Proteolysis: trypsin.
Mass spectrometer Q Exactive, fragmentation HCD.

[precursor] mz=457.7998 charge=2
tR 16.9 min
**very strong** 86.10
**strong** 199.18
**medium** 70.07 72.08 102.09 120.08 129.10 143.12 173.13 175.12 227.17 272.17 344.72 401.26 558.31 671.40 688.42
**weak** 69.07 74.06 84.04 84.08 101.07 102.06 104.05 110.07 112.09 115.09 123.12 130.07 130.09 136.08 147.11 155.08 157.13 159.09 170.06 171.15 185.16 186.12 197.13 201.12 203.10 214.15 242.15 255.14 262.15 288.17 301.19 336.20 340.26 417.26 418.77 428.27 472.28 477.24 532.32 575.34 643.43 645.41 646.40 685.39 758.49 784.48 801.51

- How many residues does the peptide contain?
  7 residues in total.

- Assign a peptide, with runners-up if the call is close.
  * ILLFRPR [0.99]

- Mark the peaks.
  175.12: y1+ | 272.17: y2+ | 428.27: y3+ | 575.34: y4+ | 288.17: y4++ | 688.42: y5+ | 344.72: y5++ | 801.51: y6+ | 401.26: y6++ | 227.17: b2+ | 340.26: b3+ | 643.43: b5+ | 255.14: y2-NH3+ | 558.31: y4-NH3+ | 671.40: y5-NH3+ | 336.20: y5-NH3++ | 784.48: y6-NH3+ | 199.18: a2+ | 417.26: int LFR | 70.07: P immonium | 86.10: L/I immonium | 112.09: R-NH3 immonium | 120.08: F immonium

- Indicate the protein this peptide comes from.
  Branched-chain-amino-acid aminotransferase (Cthe_0856, A3DDR1, Acetivibrio thermocellus), residues 83 to 89.